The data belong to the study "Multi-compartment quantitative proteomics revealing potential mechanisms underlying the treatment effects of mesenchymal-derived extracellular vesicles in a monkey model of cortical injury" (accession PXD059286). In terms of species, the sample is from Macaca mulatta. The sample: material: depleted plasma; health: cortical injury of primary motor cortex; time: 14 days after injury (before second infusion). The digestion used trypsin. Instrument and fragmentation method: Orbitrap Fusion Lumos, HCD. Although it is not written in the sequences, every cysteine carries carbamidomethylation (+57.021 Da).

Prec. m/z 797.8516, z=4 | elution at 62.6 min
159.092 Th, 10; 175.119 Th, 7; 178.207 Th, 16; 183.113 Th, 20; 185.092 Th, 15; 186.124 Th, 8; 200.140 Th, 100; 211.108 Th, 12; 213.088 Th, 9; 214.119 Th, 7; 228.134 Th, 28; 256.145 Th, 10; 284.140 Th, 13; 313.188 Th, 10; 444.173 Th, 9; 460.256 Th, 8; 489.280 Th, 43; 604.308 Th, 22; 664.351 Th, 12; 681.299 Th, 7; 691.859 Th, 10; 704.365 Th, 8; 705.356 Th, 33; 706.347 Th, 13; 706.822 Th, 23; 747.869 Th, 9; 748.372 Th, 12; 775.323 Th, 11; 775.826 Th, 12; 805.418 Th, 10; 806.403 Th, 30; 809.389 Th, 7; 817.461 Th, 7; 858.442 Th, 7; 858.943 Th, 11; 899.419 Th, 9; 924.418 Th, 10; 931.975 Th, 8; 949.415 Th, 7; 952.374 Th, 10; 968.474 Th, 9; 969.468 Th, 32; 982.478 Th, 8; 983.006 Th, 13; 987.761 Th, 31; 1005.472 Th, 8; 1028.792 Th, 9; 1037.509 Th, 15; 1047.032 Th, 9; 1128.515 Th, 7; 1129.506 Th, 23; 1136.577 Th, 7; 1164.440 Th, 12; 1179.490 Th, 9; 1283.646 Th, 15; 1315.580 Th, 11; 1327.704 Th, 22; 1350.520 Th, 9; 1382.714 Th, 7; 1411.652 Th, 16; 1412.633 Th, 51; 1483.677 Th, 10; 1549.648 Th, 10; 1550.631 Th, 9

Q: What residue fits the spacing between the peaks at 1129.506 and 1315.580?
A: With a residue mass of 186.079, tryptophan (W) matches the gap of 186.074.

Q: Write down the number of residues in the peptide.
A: Length: 26 residues.

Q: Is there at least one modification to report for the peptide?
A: Reportable modification: yes; deamidation on N22.

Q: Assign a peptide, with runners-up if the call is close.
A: NLDENYCRNPDGEKAPWCYTTN(deam)SQVR
Assignment confidence: confident, 98%

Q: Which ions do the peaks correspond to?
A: 159.09 (immonium W), 175.12 (y1), 185.09 (int PD-CO), 200.14 (a2), 211.11 (b2-NH3), 213.09 (int PD), 228.13 (b2), 256.15 (int PW-CO), 284.14 (int PW), 444.17 (int PWC), 489.28 (y4), 604.31 (y5), 705.36 (y6), 706.82 (y11(2+)), 806.40 (y7), 899.42 (y15(2+)), 949.42 (y23(3+)), 969.47 (y8), 987.76 (y24(3+)), 1129.51 (y9), 1179.49 (b9), 1315.58 (y10), 1412.63 (y11), 1483.68 (y12)

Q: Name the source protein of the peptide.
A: Plasminogen (PLG, P12545), residues 318 to 343.

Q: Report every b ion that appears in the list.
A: b2 and b9.